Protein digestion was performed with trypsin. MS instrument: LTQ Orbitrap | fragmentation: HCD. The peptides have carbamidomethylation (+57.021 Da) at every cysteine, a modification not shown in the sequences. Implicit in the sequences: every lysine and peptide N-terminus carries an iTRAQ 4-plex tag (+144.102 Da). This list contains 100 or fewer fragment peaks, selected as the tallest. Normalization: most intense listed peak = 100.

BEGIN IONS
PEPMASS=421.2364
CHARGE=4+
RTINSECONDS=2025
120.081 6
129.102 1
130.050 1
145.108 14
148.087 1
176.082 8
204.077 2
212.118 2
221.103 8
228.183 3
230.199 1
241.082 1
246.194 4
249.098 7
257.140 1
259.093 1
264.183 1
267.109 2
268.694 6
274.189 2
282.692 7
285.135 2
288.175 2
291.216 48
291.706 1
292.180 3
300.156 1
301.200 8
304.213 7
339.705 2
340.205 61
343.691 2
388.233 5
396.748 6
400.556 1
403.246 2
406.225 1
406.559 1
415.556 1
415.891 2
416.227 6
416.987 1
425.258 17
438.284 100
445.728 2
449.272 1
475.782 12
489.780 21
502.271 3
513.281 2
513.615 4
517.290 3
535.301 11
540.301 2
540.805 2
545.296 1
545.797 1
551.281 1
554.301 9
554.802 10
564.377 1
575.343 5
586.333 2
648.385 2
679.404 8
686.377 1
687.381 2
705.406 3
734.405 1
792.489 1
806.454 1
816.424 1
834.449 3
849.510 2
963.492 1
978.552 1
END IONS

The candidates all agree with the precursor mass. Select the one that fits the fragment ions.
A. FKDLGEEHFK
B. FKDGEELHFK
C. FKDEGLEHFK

Pick A, FKDLGEEHFK. Compare the matched b and y ions: 19 for A, 12 for B and 14 for C.

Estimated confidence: very high, 99%
Peak assignments: 120.08 = immonium F, 145.11 = whole tag, 241.08 = int. EE-H2O, 249.10 = int. EH-H2O, 257.14 = int. HF-CO, 259.09 = int. EE, 264.18 = a1, 267.11 = int. EH, 274.19 = y1-NH3, 282.69 = b2++, 285.14 = int. HF, 288.18 = y3++, 291.22 = y1, 292.18 = b1, 300.16 = int. LGE, 340.21 = b3++, 343.69 = y4-H2O++, 388.23 = b4-NH3++, 396.75 = b4++, 415.56 = b8+++, 415.89 = b8+++ iso1, 416.99 = prec-NH3++++, 425.26 = b5++, 438.28 = y2, 445.73 = y6++, 489.78 = b6++, 502.27 = y7++, 545.30 = b7-H2O++, 545.80 = b7-H2O++ iso1, 554.30 = b7++, 554.80 = b7++ iso1, 564.38 = b2, 575.34 = y3, 679.40 = b3, 686.38 = y4-H2O, 792.49 = b4, 849.51 = b5, 978.55 = b6